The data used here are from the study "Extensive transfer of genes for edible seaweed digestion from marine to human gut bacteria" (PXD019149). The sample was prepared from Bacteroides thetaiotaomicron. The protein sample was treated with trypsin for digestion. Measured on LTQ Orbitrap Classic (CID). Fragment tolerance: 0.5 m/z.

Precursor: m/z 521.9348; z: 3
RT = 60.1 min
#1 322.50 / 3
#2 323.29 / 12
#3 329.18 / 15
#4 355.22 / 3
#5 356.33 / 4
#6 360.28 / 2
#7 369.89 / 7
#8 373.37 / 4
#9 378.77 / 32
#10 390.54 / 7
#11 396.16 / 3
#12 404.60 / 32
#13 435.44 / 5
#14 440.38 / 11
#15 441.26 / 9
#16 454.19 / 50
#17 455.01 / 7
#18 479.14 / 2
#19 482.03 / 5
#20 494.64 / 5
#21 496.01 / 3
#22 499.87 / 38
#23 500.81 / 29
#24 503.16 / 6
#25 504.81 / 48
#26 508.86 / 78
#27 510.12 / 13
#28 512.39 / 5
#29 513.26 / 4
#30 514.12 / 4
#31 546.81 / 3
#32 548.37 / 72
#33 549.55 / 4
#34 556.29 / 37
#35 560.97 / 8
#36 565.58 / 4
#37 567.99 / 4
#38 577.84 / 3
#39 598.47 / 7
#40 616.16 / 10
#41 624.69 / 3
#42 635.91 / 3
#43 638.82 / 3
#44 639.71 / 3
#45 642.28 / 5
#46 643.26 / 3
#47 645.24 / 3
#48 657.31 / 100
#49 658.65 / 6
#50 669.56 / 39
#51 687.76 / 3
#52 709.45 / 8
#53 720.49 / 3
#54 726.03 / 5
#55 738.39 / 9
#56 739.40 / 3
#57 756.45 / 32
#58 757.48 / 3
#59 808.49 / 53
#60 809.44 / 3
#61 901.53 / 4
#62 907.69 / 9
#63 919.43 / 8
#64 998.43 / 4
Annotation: y3 +M(ox)M(ox)K 441.26 | y4 +D 556.29 | y5 +T 657.31 | y5++ 329.18 | y6 +V 756.45 | y6++ 378.77 | y7 +Y 919.43 | y8++ +P 508.86 | b4 435.44 | b5 +L 548.37 | b6++ +P 323.29 | b7 +Y 808.49 | b7++ 404.60 | b8 +V 907.69 | b8++ 454.19 | b9++ +T 504.81 | b11++ +DM(ox) 635.91 | b12++ +M(ox) 709.45 | y6-H2O 738.39 | b5 M+1 549.55 | y6 M+1 757.48 | b7 M+1 809.44
Top hit: HLALLPYVTDM(ox)M(ox)K (firm, 99%)
Modifications: oxidation on M11 and oxidation on M12
Chemical formula: C70H114N16O20S2
Calculated monoisotopic mass: 1562.7837 Da
Intensity explained: 68%
From protein: Small ribosomal subunit protein bS18 (rpsR, Q8A5S6)
Position in protein: 78-90
Measured neutral mass: 1562.783 Da